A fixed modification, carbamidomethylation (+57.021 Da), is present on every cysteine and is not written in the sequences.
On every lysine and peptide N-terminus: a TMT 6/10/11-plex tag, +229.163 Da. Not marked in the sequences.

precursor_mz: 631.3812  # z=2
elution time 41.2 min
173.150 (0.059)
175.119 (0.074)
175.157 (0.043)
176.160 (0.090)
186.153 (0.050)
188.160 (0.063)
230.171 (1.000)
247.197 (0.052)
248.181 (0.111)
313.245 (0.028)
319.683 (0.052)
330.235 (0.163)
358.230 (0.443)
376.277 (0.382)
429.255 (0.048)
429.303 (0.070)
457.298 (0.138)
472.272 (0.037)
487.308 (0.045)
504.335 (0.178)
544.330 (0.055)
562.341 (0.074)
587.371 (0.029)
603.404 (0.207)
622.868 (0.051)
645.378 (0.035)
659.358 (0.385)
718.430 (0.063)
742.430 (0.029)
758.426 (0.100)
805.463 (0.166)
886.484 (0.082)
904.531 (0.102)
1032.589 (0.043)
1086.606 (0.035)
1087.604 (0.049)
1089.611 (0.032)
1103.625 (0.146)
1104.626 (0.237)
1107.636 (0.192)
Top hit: QVSDVQK, very high
PTMs: only the fixed ones; Matched intensity: 69%; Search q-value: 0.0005; Taxon: Mus musculus; Precursor neutral mass: 1260.748 Da; Order taken from the database: none
Identified fragments: 376.277 is y1, 504.335 is y2, 603.404 is y3, 718.430 is y4, 805.463 is y5, 904.531 is y6, 358.230 is b1, 457.298 is b2, 544.330 is b3, 659.358 is b4, 758.426 is b5, 886.484 is b6, 487.308 is y2-NH3, 330.235 is a1, 429.303 is a2, 622.868 is prec-NH3 2+, 230.171 is cleaved tag

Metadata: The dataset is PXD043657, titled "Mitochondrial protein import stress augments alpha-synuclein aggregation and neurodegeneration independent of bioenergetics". Source species: Mus musculus. Experimental condition: material: spinal cord, Triton X-100 insoluble fraction; extract: 0.5% Triton X-100 insoluble fraction. Proteins were digested with trypsin. Instrument of acquisition: Orbitrap Fusion Lumos.